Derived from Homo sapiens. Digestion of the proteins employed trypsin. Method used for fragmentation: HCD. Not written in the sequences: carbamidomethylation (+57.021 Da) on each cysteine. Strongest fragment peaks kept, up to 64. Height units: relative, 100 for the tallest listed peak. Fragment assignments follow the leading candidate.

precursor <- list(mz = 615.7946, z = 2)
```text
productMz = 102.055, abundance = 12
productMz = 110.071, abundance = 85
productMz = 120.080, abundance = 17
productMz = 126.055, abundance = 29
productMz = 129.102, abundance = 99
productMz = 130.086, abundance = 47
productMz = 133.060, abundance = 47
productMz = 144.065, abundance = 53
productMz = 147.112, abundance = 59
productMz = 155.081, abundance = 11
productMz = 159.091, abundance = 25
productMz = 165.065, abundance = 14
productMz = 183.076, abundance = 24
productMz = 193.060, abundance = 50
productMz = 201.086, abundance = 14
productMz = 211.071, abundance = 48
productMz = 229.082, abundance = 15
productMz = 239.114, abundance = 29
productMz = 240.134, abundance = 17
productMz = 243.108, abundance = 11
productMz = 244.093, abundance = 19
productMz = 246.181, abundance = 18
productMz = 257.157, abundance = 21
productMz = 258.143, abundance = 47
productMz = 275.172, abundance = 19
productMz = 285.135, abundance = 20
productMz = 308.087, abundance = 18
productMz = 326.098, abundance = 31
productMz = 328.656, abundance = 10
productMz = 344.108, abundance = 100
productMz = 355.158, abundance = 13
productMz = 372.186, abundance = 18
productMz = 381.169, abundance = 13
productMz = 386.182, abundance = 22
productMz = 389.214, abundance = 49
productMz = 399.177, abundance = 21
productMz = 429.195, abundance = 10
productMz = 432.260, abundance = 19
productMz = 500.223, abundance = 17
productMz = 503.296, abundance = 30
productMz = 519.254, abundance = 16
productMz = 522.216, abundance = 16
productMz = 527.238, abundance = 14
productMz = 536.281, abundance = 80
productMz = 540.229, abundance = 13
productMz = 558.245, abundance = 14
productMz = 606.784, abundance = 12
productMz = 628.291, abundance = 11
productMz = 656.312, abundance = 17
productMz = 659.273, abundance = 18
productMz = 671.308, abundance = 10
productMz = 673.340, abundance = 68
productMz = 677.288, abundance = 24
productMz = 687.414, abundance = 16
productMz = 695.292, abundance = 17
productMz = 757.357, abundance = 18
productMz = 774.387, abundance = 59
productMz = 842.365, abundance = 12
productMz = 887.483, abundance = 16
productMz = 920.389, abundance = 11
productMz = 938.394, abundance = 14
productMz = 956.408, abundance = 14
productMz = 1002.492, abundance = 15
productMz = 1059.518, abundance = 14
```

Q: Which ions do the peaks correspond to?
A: {"147.112": "y1", "275.172": "y2", "389.214": "y3", "536.281": "y4", "673.340": "y5", "774.387": "y6", "1002.492": "y8", "1059.518": "y9", "229.082": "b2", "344.108": "b3", "558.245": "b5", "695.292": "b6", "842.365": "b7", "956.408": "b8", "129.102": "y1-H2O", "130.086": "y1-NH3", "258.143": "y2-NH3", "372.186": "y3-NH3", "519.254": "y4-NH3", "656.312": "y5-NH3", "757.357": "y6-NH3", "211.071": "b2-H2O", "326.098": "b3-H2O", "540.229": "b5-H2O", "677.288": "b6-H2O", "938.394": "b8-H2O", "144.065": "a1", "201.086": "a2", "606.784": "precursor-H2O 2+", "239.114": "int(TH)", "243.108": "int(NQ)", "285.135": "int(HF)", "386.182": "int(THF)", "399.177": "int(HFN)", "500.223": "int(THFN)", "527.238": "int(HFNQ)", "102.055": "imm E", "110.071": "imm H", "120.080": "imm F"}

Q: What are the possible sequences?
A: (ac)-EGDLTHFNQK - probable, 90%

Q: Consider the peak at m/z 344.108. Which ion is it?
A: mz=344.108; ion=b3; description=the first 3 residues (EGD), charge 1+

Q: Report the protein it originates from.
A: Xanthine dehydrogenase/oxidase (XDH, P47989), residues 950 to 959.

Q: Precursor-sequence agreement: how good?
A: By calculation the m/z is 615.7911, which means an error of +5.7 ppm.